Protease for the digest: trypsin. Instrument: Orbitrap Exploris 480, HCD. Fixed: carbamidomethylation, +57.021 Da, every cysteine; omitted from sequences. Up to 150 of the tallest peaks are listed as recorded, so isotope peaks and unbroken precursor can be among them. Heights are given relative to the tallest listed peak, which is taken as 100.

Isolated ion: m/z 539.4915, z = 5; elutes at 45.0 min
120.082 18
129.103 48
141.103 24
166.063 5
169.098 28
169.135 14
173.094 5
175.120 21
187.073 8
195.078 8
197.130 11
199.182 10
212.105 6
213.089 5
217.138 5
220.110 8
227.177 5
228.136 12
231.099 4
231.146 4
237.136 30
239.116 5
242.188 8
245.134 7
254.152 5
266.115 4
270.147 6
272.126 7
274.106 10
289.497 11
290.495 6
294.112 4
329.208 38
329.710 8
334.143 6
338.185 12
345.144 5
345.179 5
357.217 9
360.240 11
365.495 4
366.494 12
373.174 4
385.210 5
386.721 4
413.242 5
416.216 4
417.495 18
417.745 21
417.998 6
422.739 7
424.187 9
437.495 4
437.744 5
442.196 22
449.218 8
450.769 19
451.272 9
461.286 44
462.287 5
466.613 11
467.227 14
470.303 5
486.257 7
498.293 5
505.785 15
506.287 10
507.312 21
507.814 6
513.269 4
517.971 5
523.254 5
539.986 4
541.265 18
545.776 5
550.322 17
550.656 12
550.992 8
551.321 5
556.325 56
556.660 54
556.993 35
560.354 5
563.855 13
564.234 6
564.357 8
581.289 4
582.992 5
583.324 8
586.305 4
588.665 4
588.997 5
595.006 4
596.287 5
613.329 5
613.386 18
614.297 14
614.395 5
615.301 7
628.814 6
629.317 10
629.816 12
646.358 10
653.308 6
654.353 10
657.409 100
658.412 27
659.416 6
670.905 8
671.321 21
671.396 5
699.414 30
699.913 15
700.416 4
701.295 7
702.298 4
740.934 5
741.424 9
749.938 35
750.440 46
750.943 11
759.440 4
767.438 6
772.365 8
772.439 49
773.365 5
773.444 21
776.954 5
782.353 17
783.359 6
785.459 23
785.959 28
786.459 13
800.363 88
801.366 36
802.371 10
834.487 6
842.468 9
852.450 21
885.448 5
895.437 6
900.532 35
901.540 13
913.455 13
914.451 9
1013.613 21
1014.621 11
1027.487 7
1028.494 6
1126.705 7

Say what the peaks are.
mz,ion
657.409,y6
800.363,b7
556.325,y16^3
556.660,y16^3 isotope
772.439,y7
750.440,y14^2 isotope
461.286,y4
329.208,y6^2
801.366,b7 isotope
900.532,y8
749.938,y14^2
556.993,y16^3 2nd isotope
699.414,y13^2
237.136,b2
785.959,y15^2 isotope
169.098,internal PA
658.412,y6 isotope
141.103,internal PA-CO
785.459,y15^2
442.196,internal PATGD
507.312,y9^2
175.120,y1
773.444,y7 isotope
1013.613,y9
671.321,b6
450.769,y8^2
541.265,internal PATGDV
613.386,y11^2
120.082,imm. F
782.353,b7-H2O
699.913,y13^2 isotope
467.227,b4
169.135,internal PV-CO
614.297,b5
563.855,y10^2
786.459,y15^2 2nd isotope
901.540,y8 isotope
913.455,b8
228.136,internal IN
338.185,b3
466.613,y13^3
750.943,y14^2 2nd isotope
197.130,internal PV
1014.621,y9 isotope
360.240,y3
802.371,b7 2nd isotope
274.106,internal TGD
199.182,internal II-CO
914.451,b8 isotope
451.272,y8^2 isotope
357.217,internal IKD
741.424,y14-NH3^2
187.073,internal GE
242.188,internal IK
564.357,y10^2 isotope
670.905,y12^2
772.365,a7
329.710,y6^2 isotope
449.218,b4-H2O
272.126,internal GDV
1126.705,y10
1027.487,b9
615.301,b5 isotope
895.437,b8-H2O
212.105,internal NP
783.359,b7-H2O isotope
334.143,internal EFG
1028.494,b9 isotope
507.814,y9^2 isotope
653.308,b6-H2O
270.147,internal PAT
659.416,y6 2nd isotope
239.116,internal HT
462.287,y4 isotope
213.089,internal DP
227.177,internal II
385.210,internal GDVI
773.365,a7 isotope
596.287,b5-H2O
740.934,y14-H2O^2
470.303,internal IIKD
173.094,internal AT
560.354,y5
885.448,a8
345.144,internal ATGD
700.416,y13^2 2nd isotope
231.146,y4^2
586.305,a5
386.721,y7^2
373.174,internal TGDV
231.099,internal TE

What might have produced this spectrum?
#1 VHTEFGEINPATGDVIIKDPVTGKR (0.99)

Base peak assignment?
The peak at m/z 657.409 is y6: the last 6 residues (PVTGKR), charge 1+.